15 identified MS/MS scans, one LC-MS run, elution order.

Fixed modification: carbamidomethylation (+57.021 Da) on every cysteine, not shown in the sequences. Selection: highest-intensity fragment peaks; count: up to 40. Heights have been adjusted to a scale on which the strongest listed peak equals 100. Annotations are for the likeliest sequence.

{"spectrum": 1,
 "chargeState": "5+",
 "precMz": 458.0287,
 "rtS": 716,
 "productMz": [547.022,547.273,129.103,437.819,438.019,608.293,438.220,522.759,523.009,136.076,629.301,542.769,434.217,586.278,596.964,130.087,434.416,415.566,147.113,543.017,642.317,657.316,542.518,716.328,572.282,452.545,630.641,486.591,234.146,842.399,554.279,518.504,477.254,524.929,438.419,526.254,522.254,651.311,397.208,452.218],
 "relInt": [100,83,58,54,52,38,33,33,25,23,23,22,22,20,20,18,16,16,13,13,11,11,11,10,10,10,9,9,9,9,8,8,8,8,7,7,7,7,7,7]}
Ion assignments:
m/z 147.113: y_1 +K
m/z 234.146: y_2 +S
m/z 397.208: y_3 +Y
m/z 526.254: y_4 +E
m/z 608.293: y_10^2+
m/z 524.929: y_14^3+
m/z 437.819: y_19^5+
m/z 630.641: b_17^3+
m/z 129.103: y_1-H2O
m/z 130.087: y_1-NH3
m/z 842.399: y_15-H2O^2+
m/z 572.282: precursor^4+
m/z 136.076: Imm-Y
m/z 438.019: y_19^5+ isotope
m/z 438.220: y_19^5+ 2nd isotope
m/z 438.419: y_19^5+ 3rd isotope
First choice: TPERTEASAKPRPHSDEYSK 90%
Chemical formula: C96H152N30O35 | Precursor error: +1.5 ppm | Explained intensity: 42% | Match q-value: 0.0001 | Residues the ladder does not order: P2-E6, A7-K10, P11-D16

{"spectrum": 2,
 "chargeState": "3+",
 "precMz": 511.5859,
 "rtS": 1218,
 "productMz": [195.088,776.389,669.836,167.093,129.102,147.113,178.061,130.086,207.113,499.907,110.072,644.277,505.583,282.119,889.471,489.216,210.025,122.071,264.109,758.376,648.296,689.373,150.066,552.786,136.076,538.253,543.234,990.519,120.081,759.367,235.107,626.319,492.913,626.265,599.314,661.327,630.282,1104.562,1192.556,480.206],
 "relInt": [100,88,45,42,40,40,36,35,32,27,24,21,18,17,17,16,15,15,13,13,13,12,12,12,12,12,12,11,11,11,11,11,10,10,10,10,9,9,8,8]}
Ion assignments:
m/z 147.113: y_1 +K
m/z 776.389: y_7
m/z 889.471: y_8 +I
m/z 990.519: y_9 +T
m/z 1104.562: y_10 +N
m/z 552.786: y_10^2+
m/z 626.319: y_11^2+ +F
m/z 669.836: y_12^2+ +S
m/z 195.088: b_2 +GH
m/z 282.119: b_3 +S
m/z 543.234: b_5 +FN
m/z 644.277: b_6 +T
m/z 129.102: y_1-H2O
m/z 130.086: y_1-NH3
m/z 758.376: y_7-H2O
m/z 759.367: y_7-NH3
m/z 661.327: y_12-NH3^2+
m/z 264.109: b_3-H2O
m/z 626.265: b_6-H2O
m/z 167.093: a_2
m/z 505.583: precursor-H2O^3+
m/z 207.113: int(SF-CO)
m/z 235.107: int(SF)
m/z 110.072: Imm-H
m/z 120.081: Imm-F
First choice: GHSFNTISGREAEK 99%
Chemical formula: C64H101N21O23 | Precursor error: -1.3 ppm | Explained intensity: 75% | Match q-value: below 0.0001 | Residues the ladder does not order: G1-H2, S8-E13

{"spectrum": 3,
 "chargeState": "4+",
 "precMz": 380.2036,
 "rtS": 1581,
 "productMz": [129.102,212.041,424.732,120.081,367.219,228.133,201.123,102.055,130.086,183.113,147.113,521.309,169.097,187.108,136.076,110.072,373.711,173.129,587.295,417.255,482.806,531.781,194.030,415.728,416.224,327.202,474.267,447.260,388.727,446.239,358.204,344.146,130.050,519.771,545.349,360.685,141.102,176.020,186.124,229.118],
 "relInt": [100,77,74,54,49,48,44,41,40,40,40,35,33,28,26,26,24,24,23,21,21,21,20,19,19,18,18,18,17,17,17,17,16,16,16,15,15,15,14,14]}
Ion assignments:
m/z 147.113: y_1 +K
m/z 417.255: y_3 +NR
m/z 545.349: y_4 +K
m/z 367.219: y_6^2+ +ST
m/z 424.732: y_7^2+ +D
m/z 474.267: y_8^2+ +V
m/z 531.781: y_9^2+ +D
m/z 228.133: b_2 +LN
m/z 327.202: b_3 +V
m/z 129.102: y_1-H2O
m/z 130.086: y_1-NH3
m/z 415.728: y_7-H2O^2+
m/z 416.224: y_7-NH3^2+
m/z 587.295: y_10-H2O^2+
m/z 344.146: int(VED)
m/z 102.055: Imm-E
First choice: LNVEDVDSTKNRK 99%
Chemical formula: C62H108N20O24 | Precursor error: +0.5 ppm | Explained intensity: 47% | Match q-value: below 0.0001 | Residues the ladder does not order: L1-N2, S8-T9, N11-R12

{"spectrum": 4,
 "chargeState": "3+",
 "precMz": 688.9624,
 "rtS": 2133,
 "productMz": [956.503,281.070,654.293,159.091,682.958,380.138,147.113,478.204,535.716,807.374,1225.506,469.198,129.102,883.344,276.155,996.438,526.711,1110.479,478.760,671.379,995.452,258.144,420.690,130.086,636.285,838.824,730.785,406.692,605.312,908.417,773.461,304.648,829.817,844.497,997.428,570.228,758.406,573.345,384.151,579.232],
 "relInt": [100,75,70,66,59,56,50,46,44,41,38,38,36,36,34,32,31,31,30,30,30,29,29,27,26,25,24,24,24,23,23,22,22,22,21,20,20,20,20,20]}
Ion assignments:
m/z 147.113: y_1 +K
m/z 276.155: y_2 +E
m/z 605.312: y_5 +SEL
m/z 807.374: y_7 +SD
m/z 908.417: y_8 +T
m/z 995.452: y_9 +S
m/z 1110.479: y_10 +D
m/z 1225.506: y_11 +D
m/z 654.293: b_6
m/z 420.690: b_7^2+ +W
m/z 478.204: b_8^2+ +D
m/z 535.716: b_9^2+ +D
m/z 579.232: b_10^2+ +S
m/z 730.785: b_13^2+ +TSD
m/z 838.824: b_15^2+ +SE
m/z 129.102: y_1-H2O
m/z 130.086: y_1-NH3
m/z 258.144: y_2-H2O
m/z 636.285: b_6-H2O
m/z 469.198: b_8-H2O^2+
m/z 526.711: b_9-H2O^2+
m/z 570.228: b_10-H2O^2+
m/z 829.817: b_15-H2O^2+
m/z 682.958: precursor-H2O^3+
m/z 159.091: Imm-W
First choice: ESGRSHWDDSTSDSELEK 99%
Chemical formula: C83H125N25O37 | Precursor error: -0.7 ppm | Explained intensity: 62% | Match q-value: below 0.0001 | Residues the ladder does not order: E1-H6, S12-D13, S14-E15

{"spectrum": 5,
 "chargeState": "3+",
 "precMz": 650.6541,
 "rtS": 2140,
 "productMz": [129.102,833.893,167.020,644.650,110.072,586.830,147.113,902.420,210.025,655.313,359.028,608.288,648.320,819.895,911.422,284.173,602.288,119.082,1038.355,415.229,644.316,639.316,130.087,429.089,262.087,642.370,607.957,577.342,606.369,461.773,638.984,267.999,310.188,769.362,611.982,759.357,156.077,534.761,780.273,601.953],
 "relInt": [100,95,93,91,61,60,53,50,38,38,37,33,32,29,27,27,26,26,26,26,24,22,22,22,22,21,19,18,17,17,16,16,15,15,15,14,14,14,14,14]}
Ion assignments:
m/z 147.113: y_1 +K
m/z 284.173: y_2 +H
m/z 648.320: y_10^2+
m/z 655.313: b_7
m/z 769.362: b_14^2+
m/z 833.893: b_15^2+ +E
m/z 902.420: b_16^2+ +H
m/z 129.102: y_1-H2O
m/z 130.087: y_1-NH3
m/z 639.316: y_10-H2O^2+
m/z 644.650: precursor-H2O^3+
m/z 110.072: Imm-H
First choice: TGPRAGDYTYREGLEHK 90%
Chemical formula: C84H128N26O28 | Precursor error: +0.7 ppm | Explained intensity: 46% | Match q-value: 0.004 | Residues the ladder does not order: T1-D7, Y8-L14

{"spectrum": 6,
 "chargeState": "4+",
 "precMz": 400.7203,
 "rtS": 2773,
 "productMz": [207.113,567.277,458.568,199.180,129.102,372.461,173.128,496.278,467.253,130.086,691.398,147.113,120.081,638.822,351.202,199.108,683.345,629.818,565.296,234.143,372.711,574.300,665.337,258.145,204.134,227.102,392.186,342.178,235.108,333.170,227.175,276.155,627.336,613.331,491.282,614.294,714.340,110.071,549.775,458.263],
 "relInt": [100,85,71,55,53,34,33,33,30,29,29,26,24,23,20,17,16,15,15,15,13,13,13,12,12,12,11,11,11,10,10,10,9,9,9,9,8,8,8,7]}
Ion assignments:
m/z 147.113: y_1 +K
m/z 276.155: y_2 +E
m/z 574.300: y_9^2+
m/z 638.822: y_10^2+ +E
m/z 458.568: y_11^3+ +P
m/z 227.175: b_2 +LI
m/z 129.102: y_1-H2O
m/z 130.086: y_1-NH3
m/z 258.145: y_2-H2O
m/z 565.296: y_9-H2O^2+
m/z 629.818: y_10-H2O^2+
m/z 199.180: a_2
First choice: LIPEEEKIRSEEK 90%
Chemical formula: C69H118N18O25 | Precursor error: +0.3 ppm | Explained intensity: 36% | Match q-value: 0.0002 | Residues the ladder does not order: E5-E11

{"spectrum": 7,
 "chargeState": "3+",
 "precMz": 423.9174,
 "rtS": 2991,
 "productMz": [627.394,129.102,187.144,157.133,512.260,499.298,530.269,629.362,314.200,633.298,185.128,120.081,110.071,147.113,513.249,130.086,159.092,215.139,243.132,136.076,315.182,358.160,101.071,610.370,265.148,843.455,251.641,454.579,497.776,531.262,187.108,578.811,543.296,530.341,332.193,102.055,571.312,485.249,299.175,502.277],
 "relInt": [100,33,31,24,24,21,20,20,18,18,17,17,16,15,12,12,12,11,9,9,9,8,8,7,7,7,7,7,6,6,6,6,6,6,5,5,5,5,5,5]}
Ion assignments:
m/z 147.113: y_1 +K
m/z 530.341: y_4 +LRN
m/z 627.394: y_5 +P
m/z 314.200: y_5^2+
m/z 315.182: b_2 +KW
m/z 530.269: b_4 +NT
m/z 129.102: y_1-H2O
m/z 130.086: y_1-NH3
m/z 610.370: y_5-NH3
m/z 512.260: b_4-H2O
m/z 513.249: b_4-NH3
m/z 502.277: a_4
m/z 187.144: int(TI-CO)
m/z 215.139: int(TI)
m/z 159.092: Imm-W
First choice: KWNTIPLRNK 99%
Chemical formula: C58H96N18O14 | Precursor error: -3.9 ppm | Explained intensity: 55% | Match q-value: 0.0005 | Residues the ladder does not order: K1-W2, N3-T4, L7-N9

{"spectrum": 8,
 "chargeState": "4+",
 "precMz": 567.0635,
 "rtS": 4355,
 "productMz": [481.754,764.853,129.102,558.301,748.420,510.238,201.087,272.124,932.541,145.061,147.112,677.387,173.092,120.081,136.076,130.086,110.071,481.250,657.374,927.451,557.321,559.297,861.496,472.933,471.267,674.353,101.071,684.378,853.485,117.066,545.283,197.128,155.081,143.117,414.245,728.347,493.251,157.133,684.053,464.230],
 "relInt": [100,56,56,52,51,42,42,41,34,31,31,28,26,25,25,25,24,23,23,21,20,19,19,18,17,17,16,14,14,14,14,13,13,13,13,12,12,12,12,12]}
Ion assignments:
m/z 414.245: y_4
m/z 471.267: y_5 +G
m/z 558.301: y_6 +S
m/z 657.374: y_7 +V
m/z 853.485: y_9 +PV
m/z 684.053: y_21^3+
m/z 145.061: b_2 +SG
m/z 117.066: a_2
First choice: SGAGTELSVRAKPSAPVVSGPAAR 90%
Chemical formula: C96H165N31O32 | Precursor error: +0.5 ppm | Explained intensity: 17% | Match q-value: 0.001 | Residues the ladder does not order: S1-G2, G4-A15, P16-V17, P21-R24
Further peaks fit a co-eluting peptide: AEALASAIASTK (2+), giving y_1 147.112, b_2 201.087, b_3 272.124, y_7 677.387, y_8 748.420, y_10 932.541

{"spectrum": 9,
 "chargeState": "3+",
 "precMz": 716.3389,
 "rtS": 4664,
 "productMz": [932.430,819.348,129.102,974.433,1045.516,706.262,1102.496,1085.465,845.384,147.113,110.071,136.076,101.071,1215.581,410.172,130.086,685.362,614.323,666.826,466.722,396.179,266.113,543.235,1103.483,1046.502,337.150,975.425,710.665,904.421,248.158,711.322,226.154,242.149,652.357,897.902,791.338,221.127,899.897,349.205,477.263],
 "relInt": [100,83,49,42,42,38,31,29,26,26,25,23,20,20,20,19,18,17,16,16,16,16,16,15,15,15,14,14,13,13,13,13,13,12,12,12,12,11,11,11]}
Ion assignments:
m/z 147.113: y_1 +K
m/z 248.158: y_2 +T
m/z 349.205: y_3 +T
m/z 477.263: y_4 +Q
m/z 614.323: y_5 +H
m/z 685.362: y_6 +A
m/z 845.384: y_7 +C
m/z 974.433: y_8 +E
m/z 1102.496: y_9 +Q
m/z 1215.581: y_10 +L
m/z 706.262: b_5
m/z 819.348: b_6 +L
m/z 410.172: b_6^2+
m/z 932.430: b_7 +L
m/z 466.722: b_7^2+
m/z 1045.516: b_8 +L
m/z 899.897: b_14^2+
m/z 129.102: y_1-H2O
m/z 130.086: y_1-NH3
m/z 1085.465: y_9-NH3
m/z 543.235: y_9-NH3^2+
m/z 710.665: precursor-NH3^3+
m/z 242.149: int(LQ)
m/z 101.071: Imm-Q
m/z 110.071: Imm-H
First choice: MRECELLLQECAHQTTK 99%
Chemical formula: C87H147N27O30S3 | Precursor error: -1.0 ppm | Explained intensity: 77% | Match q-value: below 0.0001 | Residues the ladder does not order: M1-E5

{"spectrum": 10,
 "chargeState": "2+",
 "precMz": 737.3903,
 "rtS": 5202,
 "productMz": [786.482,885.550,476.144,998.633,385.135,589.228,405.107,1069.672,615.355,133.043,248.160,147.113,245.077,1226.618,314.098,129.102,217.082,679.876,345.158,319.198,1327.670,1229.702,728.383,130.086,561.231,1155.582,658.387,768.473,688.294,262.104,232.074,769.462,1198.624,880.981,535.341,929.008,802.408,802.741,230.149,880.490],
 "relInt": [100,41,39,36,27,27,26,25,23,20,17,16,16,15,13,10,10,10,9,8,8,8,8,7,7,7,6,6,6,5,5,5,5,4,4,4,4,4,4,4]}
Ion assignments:
m/z 147.113: y_1 +K
m/z 248.160: y_2 +T
m/z 319.198: y_3 +A
m/z 786.482: y_7
m/z 885.550: y_8 +V
m/z 998.633: y_9 +L
m/z 1069.672: y_10 +A
m/z 535.341: y_10^2+
m/z 1229.702: y_11 +C
m/z 615.355: y_11^2+
m/z 679.876: y_12^2+ +E
m/z 245.077: b_2 +DE
m/z 405.107: b_3 +C
m/z 476.144: b_4 +A
m/z 589.228: b_5 +L
m/z 688.294: b_6 +V
m/z 1155.582: b_10
m/z 1226.618: b_11 +A
m/z 1327.670: b_12 +T
m/z 129.102: y_1-H2O
m/z 130.086: y_1-NH3
m/z 230.149: y_2-H2O
m/z 768.473: y_7-H2O
m/z 769.462: y_7-NH3
m/z 217.082: a_2
m/z 561.231: a_5
m/z 1198.624: a_11
m/z 728.383: precursor-H2O^2+
m/z 232.074: int(CA)
m/z 345.158: int(CAL)
m/z 133.043: Imm-C(cam)
First choice: DECALVPRTLATK 99%
Chemical formula: C62H108N18O21S | Precursor error: +0.2 ppm | Explained intensity: 88% | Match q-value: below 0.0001 | Residues the ladder does not order: P7-L10

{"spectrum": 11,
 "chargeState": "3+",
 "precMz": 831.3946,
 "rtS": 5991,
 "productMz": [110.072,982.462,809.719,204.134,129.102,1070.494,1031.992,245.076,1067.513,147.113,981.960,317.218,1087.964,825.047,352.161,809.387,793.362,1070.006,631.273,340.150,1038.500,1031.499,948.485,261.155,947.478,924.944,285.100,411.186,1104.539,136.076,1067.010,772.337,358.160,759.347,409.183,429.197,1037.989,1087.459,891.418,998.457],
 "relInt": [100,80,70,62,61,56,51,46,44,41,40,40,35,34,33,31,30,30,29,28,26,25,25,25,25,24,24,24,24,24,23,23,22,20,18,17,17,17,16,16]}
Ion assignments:
m/z 147.113: y_1 +K
m/z 261.155: y_2 +N
m/z 998.457: y_17^2+
m/z 1104.539: y_19^2+ +LV
m/z 285.100: b_2 +HM[Oxidation]
m/z 793.362: b_13^2+
m/z 891.418: b_15^2+ +PV
m/z 129.102: y_1-H2O
m/z 110.072: Imm-H
m/z 136.076: Imm-Y
First choice: HM[Oxidation]LVDDDYTRPPEPVYSTVNK 90%
Chemical formula: C109H166N28O37S | Precursor error: -2.8 ppm | Explained intensity: 26% | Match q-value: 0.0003 | Residues the ladder does not order: H1-M2, L3-V4, D5-E13, P14-V15, Y16-V19

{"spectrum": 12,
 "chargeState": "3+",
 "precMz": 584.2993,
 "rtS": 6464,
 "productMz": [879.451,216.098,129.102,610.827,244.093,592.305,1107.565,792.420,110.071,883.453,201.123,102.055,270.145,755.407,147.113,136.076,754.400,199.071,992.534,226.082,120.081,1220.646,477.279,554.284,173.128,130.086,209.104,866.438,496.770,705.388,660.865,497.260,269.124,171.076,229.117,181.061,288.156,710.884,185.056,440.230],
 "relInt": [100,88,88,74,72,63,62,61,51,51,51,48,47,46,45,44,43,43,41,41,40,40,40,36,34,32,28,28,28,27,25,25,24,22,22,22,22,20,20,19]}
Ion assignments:
m/z 147.113: y_1 +K
m/z 477.279: y_4 +SSR
m/z 592.305: y_5 +D
m/z 705.388: y_6 +I
m/z 792.420: y_7 +S
m/z 879.451: y_8 +S
m/z 440.230: y_8^2+
m/z 992.534: y_9 +L
m/z 496.770: y_9^2+
m/z 1107.565: y_10 +D
m/z 554.284: y_10^2+
m/z 1220.646: y_11 +L
m/z 610.827: y_11^2+
m/z 710.884: y_13^2+ +TV
m/z 754.400: y_14^2+ +S
m/z 244.093: b_2 +NE
m/z 129.102: y_1-H2O
m/z 130.086: y_1-NH3
m/z 226.082: b_2-H2O
m/z 216.098: a_2
m/z 173.128: int(TV-CO)
m/z 201.123: int(TV)
m/z 229.117: int(LD)
m/z 270.145: int(STV-H2O)
m/z 288.156: int(STV)
m/z 102.055: Imm-E
First choice: NESTVLDLSSIDSSRK 99%
Chemical formula: C71H123N21O30 | Precursor error: +0.9 ppm | Explained intensity: 73% | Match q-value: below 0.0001 | Residues the ladder does not order: N1-E2, T4-V5, S13-R15

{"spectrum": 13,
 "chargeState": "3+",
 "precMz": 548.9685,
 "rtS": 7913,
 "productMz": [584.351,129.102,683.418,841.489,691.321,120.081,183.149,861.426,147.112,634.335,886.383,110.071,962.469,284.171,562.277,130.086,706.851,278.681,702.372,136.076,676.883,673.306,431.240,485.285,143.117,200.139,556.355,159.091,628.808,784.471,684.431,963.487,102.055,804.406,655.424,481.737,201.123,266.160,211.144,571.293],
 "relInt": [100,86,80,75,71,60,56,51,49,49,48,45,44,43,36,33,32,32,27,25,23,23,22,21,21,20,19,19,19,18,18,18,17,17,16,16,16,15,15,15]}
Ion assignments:
m/z 147.112: y_1 +K
m/z 284.171: y_2 +H
m/z 431.240: y_3 +F
m/z 562.277: y_4 +M
m/z 691.321: y_5 +E
m/z 804.406: y_6 +I
m/z 861.426: y_7 +G
m/z 962.469: y_8 +T
m/z 481.737: y_8^2+
m/z 485.285: b_4
m/z 584.351: b_5 +V
m/z 683.418: b_6 +V
m/z 784.471: b_7 +T
m/z 841.489: b_8 +G
m/z 129.102: y_1-H2O
m/z 130.086: y_1-NH3
m/z 266.160: y_2-H2O
m/z 673.306: y_5-H2O
m/z 200.139: a_2
m/z 556.355: a_5
m/z 655.424: a_6
m/z 201.123: int(TV)
m/z 102.055: Imm-E
m/z 110.071: Imm-H
m/z 120.081: Imm-F
First choice: NIRTVVTGIEMFHK 99%
Chemical formula: C73H121N21O20S | Precursor error: +1.2 ppm | Explained intensity: 70% | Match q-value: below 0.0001 | Residues the ladder does not order: N1-T4

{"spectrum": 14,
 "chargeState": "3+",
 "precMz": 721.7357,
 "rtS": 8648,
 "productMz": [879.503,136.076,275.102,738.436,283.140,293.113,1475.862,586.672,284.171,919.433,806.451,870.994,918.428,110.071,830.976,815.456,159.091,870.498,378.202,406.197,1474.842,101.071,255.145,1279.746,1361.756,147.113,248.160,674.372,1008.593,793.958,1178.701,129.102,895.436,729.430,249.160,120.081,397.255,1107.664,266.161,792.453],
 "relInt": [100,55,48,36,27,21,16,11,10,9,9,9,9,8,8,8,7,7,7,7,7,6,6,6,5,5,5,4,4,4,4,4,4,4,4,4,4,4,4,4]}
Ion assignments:
m/z 147.113: y_1 +K
m/z 284.171: y_2 +H
m/z 397.255: y_3 +I
m/z 1008.593: y_8
m/z 1107.664: y_9 +V
m/z 1178.701: y_10 +A
m/z 1279.746: y_11 +T
m/z 1475.862: y_13 +PV
m/z 738.436: y_13^2+
m/z 830.976: y_15^2+ +GQ
m/z 879.503: y_16^2+ +P
m/z 586.672: y_16^3+
m/z 293.113: b_2 +[Acetyl]-SY
m/z 406.197: b_3 +I
m/z 129.102: y_1-H2O
m/z 266.161: y_2-H2O
m/z 729.430: y_13-H2O^2+
m/z 793.958: y_14-NH3^2+
m/z 870.498: y_16-H2O^2+
m/z 870.994: y_16-NH3^2+
m/z 275.102: b_2-H2O
m/z 378.202: a_3
m/z 283.140: int(PGQ)
m/z 101.071: Imm-Q
m/z 110.071: Imm-H
m/z 136.076: Imm-Y
First choice: [Acetyl]-SYIPGQPVTAVVQRVEIHK 99%
Chemical formula: C98H159N27O28 | Precursor error: +0.2 ppm | Explained intensity: 83% | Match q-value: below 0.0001 | Residues the ladder does not order: S1-Y2, G5-Q6, P7-V8, V12-E16

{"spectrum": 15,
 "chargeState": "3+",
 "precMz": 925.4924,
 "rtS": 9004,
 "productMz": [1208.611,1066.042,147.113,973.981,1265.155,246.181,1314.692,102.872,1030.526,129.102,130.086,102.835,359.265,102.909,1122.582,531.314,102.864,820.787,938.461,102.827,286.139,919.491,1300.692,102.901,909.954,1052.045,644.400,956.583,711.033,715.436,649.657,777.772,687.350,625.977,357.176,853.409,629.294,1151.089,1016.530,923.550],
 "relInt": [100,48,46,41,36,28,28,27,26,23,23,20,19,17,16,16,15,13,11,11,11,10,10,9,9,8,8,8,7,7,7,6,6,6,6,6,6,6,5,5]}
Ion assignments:
m/z 147.113: y_1 +K
m/z 246.181: y_2 +V
m/z 359.265: y_3 +L
m/z 531.314: y_5 +GD
m/z 644.400: y_6 +I
m/z 715.436: y_7 +A
m/z 956.583: y_10 +GAI
m/z 923.550: y_18^2+
m/z 629.294: b_12^2+
m/z 853.409: b_16^2+
m/z 909.954: b_17^2+ +I
m/z 938.461: b_18^2+ +G
m/z 973.981: b_19^2+ +A
m/z 1030.526: b_20^2+ +I
m/z 1066.042: b_21^2+ +A
m/z 1122.582: b_22^2+ +I
m/z 1151.089: b_23^2+ +G
m/z 1208.611: b_24^2+ +D
m/z 1265.155: b_25^2+ +L
m/z 1314.692: b_26^2+ +V
m/z 129.102: y_1-H2O
m/z 130.086: y_1-NH3
m/z 919.491: precursor-H2O^3+
m/z 286.139: int(IGD)
m/z 357.176: int(AIGD)
First choice: AGADEERAETARLTSFIGAIAIGDLVK 99%
Chemical formula: C120H200N34O41 | Precursor error: -2.0 ppm | Explained intensity: 76% | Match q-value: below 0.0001 | Residues the ladder does not order: A1-E9, T10-R12, L13-F16

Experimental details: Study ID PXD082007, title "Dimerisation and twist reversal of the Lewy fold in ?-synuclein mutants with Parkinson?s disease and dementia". This one is from Homo sapiens. Sarkosyl-insoluble pellets dissolved in hexafluoroisopropanol, dried, reduced/alkylated in urea, digested with Lys-C then trypsin, desalted on C18/Poros R3 stage tips; label-free LC-MS/MS on Q Exactive Plus Orbitrap. The sample: material: brain; extract: sarkosyl-insoluble fraction; clinical group: Parkinson's disease; method: label-free LC-MS/MS, Q Exactive Plus. The protease used was trypsin. Precursor fragmentation: HCD.